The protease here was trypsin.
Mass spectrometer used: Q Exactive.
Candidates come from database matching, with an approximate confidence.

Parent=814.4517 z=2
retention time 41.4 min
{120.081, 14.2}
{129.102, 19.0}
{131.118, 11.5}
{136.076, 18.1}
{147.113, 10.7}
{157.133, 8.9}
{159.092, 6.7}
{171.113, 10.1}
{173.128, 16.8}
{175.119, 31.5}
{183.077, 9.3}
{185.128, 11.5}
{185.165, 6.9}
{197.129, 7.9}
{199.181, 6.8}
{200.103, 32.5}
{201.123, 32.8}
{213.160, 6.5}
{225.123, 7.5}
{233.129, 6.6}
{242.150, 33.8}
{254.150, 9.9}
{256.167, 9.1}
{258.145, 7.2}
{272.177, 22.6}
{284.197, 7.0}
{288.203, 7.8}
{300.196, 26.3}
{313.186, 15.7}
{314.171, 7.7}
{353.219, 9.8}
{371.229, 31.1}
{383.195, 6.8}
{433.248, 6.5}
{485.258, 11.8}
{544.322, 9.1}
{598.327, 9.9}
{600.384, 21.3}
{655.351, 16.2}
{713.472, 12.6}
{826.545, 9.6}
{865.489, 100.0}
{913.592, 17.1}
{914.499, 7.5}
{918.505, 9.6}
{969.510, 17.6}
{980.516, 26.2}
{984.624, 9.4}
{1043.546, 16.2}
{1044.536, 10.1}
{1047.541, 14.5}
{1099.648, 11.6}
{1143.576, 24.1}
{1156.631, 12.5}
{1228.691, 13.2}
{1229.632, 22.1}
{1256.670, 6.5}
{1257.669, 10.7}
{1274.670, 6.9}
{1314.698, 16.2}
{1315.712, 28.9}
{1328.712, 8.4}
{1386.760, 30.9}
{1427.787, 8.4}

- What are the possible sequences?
  LQASEDASLIGGVVIR - secure, 99%

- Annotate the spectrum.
  y1 175.119
b2-NH3 225.123
b2 242.150
internal LIG 284.197
y2 288.203
b3 313.186
internal SLIG 371.229
b4-NH3 383.195
y6 600.384
y7 713.472
y8 826.545
y9 913.592
y10 984.624
y11 1099.648
y12 1228.691
y13 1315.712
y14 1386.760
Apparently also in the isolation window: GVVVNIESTVQSIQR (2+, m/z 814.95): b3 256.167, y8 918.505, y9 1047.541, y11 1274.670